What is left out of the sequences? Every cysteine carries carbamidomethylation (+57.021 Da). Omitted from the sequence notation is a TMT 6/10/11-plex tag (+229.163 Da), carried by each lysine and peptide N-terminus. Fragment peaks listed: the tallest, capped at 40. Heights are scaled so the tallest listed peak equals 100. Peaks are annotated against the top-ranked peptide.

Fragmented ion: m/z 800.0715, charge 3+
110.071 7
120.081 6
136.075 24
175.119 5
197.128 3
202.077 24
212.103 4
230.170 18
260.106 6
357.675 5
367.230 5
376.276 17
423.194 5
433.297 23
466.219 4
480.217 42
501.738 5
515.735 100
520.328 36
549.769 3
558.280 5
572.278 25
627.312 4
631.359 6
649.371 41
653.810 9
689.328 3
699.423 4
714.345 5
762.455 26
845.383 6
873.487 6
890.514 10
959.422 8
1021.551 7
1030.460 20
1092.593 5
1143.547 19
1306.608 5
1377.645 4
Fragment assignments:
y1+ 376.28
y2+ 433.30
y3+ 520.33
y4+ 649.37
y5+ 762.46
y6+ 890.51
y7+ 1021.55
y8+ 1092.59
b1+ 367.23
b3+ 627.31
b4+ 714.35
b4++ 357.68
b5+ 845.38
b5++ 423.19
b6+ 959.42
b6++ 480.22
b7+ 1030.46
b7++ 515.74
b8+ 1143.55
b8++ 572.28
b9+ 1306.61
b9++ 653.81
b10+ 1377.65
b10++ 689.33
y4-H2O+ 631.36
y6-NH3+ 873.49
internal MQ 260.11
immonium H 110.07
immonium Y 136.08
whole tag 230.17
Best match: HMESMNALYAMQLESGK
Estimated probability: 99%
Elemental formula: C97[13C]8H170N24[15N]2O31S3
Monoisotopic mass: 2397.1897 Da
Explained intensity: 89%
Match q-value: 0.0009

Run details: The sample is from Chryseobacterium sp. P567. Sample conditions: strain: WX1; material: cells; time: 24 h; medium: doxycycline degradation medium. The enzyme used for digestion was trypsin. Recorded with HCD fragmentation (instrument: Orbitrap Exploris 480).